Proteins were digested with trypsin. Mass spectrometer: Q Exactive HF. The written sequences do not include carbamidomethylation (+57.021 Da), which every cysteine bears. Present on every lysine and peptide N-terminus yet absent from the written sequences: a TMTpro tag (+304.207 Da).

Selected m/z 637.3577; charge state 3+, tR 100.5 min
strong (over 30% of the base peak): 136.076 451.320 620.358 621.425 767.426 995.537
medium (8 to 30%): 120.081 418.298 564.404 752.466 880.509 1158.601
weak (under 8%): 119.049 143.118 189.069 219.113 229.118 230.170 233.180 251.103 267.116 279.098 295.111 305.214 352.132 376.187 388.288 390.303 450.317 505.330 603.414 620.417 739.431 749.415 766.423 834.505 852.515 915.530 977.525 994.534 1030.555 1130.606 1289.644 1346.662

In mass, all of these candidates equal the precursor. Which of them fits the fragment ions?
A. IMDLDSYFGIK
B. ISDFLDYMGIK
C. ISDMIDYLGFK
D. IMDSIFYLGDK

The answer is ISDFLDYMGIK, option B.

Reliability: 0.99
Fragment ions:
- b6, 995.537
- Y immonium, 136.076
- b4, 767.426
- y3, 621.425
- y1, 451.320
- b3, 620.358
- F immonium, 120.081
- y4, 752.466
- y2, 564.404
- b5, 880.509
- b1, 418.298
- b7, 1158.601
- a4, 739.431
- int DY-CO, 251.103
- int LD, 229.118
- cleaved tag, 305.214
- b2, 505.330
- int YM-CO, 267.116
- a7, 1130.606
- b9, 1346.662
- int DFL, 376.187
- b6-H2O, 977.525
- y5, 915.530
- a1, 390.303
- y6, 1030.555
- a5, 852.515
- int DY, 279.098
- int YMG, 352.132
- int YM, 295.111
- int MG, 189.069
- b4-H2O, 749.415
- b8, 1289.644
- y3-H2O, 603.414